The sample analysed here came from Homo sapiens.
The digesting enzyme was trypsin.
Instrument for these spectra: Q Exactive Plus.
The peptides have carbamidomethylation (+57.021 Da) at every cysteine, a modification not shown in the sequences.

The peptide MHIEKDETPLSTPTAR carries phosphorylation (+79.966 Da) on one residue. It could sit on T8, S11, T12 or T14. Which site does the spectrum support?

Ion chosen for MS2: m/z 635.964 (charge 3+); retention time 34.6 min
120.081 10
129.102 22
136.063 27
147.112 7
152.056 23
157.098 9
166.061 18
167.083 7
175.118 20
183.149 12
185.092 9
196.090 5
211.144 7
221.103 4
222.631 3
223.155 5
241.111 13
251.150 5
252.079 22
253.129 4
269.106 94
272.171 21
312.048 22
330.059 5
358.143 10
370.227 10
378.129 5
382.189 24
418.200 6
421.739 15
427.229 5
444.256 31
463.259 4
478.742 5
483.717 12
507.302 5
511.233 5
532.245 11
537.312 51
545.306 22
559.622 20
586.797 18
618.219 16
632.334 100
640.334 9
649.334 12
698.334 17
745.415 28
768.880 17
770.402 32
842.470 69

It sits on T8: MHIEKDET(ph)PLSTPTAR. Ion(s) y6+ at 632.334, y7+ at 745.415 and y8+ at 842.470: match for T8, no match for S11. y6+ at 632.334, y7+ at 745.415 and y8+ at 842.470: consistent with T8, not with T12. The ions y4+ at 444.256, y6+ at 632.334 and y8+ at 842.470 fit T8 and not T14.

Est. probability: 99%
Ion assignments:
y1+ 175.118
internal PL-CO 183.149
internal PL 211.144
y4++ 222.631
internal HI-CO 223.155
a2+ 241.111
internal HI 251.150
b2+ 269.106
b3+ 382.189
y8++ 421.739
y4-NH3+ 427.229
y4+ 444.256
y9-H3PO4++ 463.259
b8-H3PO4++ 483.717
b4+ 511.233
b9-H3PO4++ 532.245
y5+ 545.306
y6+ 632.334
y12-H3PO4++ 649.334
y12++ 698.334
y7+ 745.415
y14-H3PO4++ 770.402
y8+ 842.470